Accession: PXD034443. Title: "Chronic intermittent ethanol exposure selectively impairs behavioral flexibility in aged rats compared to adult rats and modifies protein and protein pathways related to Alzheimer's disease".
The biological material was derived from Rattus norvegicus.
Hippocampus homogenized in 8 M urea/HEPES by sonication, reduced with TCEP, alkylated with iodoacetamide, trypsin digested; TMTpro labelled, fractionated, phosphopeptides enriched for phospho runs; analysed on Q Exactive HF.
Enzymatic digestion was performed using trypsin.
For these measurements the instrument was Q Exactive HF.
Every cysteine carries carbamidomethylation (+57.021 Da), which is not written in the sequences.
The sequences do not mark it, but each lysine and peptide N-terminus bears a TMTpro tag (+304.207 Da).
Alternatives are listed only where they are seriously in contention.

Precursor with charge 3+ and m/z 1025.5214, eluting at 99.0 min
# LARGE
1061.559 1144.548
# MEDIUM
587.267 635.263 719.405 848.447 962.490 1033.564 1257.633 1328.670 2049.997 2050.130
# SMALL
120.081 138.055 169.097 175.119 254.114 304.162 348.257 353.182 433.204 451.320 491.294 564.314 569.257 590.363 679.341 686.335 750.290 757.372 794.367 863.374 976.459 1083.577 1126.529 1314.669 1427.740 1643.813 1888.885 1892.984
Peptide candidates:
1. WVEENVPSSVTDVALPALLDSDEER - 99%
Mods: only the fixed ones
Chemical formula: C128[13C]7H213N31[15N]2O48
Calculated monoisotopic mass: 3073.5416 Da
Mass error: +0.2 ppm
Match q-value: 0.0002
Protein match: Transmembrane protein 87A (Predicted) (Tmem87a, A6HPI7)
Position in protein: 552-576
Observed mass: 3073.542 Da
Residues whose order the peaks leave open: P7-V10, T11-D12, P16-A17, S21-D22
Fragment assignments:
169.097: PA internal
175.119: y(1)
304.162: y(2)
433.204: y(3)
491.294: b(1)
587.267: PSSVTD internal
590.363: b(2)
635.263: y(5)
719.405: b(3)
750.290: y(6)
848.447: b(4)
863.374: y(7)
962.490: b(5)
976.459: y(8)
1033.564: a(6)
1061.559: b(6)
1126.529: y(10)-H2O
1144.548: y(10)
1257.633: y(11)
1314.669: b(9)-H2O
1328.670: y(12)
1427.740: y(13)
1643.813: y(15)